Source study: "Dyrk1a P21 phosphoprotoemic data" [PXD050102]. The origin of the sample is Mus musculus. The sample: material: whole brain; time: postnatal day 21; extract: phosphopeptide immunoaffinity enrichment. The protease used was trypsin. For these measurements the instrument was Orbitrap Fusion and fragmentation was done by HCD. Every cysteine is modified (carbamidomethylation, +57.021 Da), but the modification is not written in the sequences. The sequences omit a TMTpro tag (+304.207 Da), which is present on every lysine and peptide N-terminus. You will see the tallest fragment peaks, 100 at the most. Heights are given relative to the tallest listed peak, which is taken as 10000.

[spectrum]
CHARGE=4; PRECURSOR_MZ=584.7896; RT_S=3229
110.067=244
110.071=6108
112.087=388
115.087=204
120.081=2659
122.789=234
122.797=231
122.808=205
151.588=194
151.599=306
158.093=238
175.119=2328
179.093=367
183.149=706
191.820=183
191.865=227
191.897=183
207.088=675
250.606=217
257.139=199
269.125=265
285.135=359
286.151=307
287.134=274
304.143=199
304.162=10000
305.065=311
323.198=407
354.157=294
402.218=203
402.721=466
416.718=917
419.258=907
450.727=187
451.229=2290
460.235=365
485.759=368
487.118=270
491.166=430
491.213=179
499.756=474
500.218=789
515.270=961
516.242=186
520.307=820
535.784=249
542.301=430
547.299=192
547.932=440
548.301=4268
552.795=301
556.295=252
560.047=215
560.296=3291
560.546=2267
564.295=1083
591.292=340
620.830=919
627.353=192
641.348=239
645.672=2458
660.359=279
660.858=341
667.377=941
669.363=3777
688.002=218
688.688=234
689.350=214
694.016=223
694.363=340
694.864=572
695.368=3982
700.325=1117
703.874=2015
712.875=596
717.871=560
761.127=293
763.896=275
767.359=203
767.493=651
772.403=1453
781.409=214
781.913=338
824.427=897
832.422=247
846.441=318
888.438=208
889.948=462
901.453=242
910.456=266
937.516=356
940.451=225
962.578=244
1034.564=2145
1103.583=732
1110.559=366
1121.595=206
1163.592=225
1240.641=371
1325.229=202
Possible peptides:
#1 NEFHS[Phospho]PIGLTRPSPDER, 99%
Mods: phosphorylation on S5; Elemental formula: C92[13C]7H156N27[15N]2O34P; Precursor error: +0.4 ppm; Share of listed intensity explained: 70%; Cleavages seen: 11 of 16; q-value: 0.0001; Species: Mus musculus
What each peak is: 175.119 [y1], 304.162 [y2], 516.242 [y4], 700.325 [y6], 535.784 [y9(2+)], 564.295 [y10(2+)], 669.363 [y12(2+)], 547.932 [y14(3+)], 419.258 [b1], 548.301 [b2], 695.368 [b3], 832.422 [b4], 416.718 [b4(2+)], 500.218 [b5(2+)], 158.093 [y1-NH3], 286.151 [y2-H2O], 287.134 [y2-NH3], 940.451 [y8-NH3], 1110.559 [y10-NH3], 660.359 [y12-H2O(2+)], 703.874 [y13-H3PO4(2+)], 772.403 [y14-H3PO4(2+)], 910.456 [y16-H3PO4(2+)], 901.453 [b5-H3PO4], 451.229 [b5-H3PO4(2+)], 491.213 [b5-H2O(2+)], 499.756 [b6-H3PO4(2+)], 556.295 [b7-H3PO4(2+)], 641.348 [b9-H3PO4(2+)], 520.307 [a2], 667.377 [a3], 560.296 [precursor-H3PO4(4+)], 257.139 [FH-CO internal], 285.135 [FH internal], 305.065 [HS[Phospho] internal], 110.071 [imm H], 112.087 [imm R-NH3], 120.081 [imm F], 560.546 [precursor-H3PO4(4+) iso1], 660.858 [y12-H2O(2+) iso1]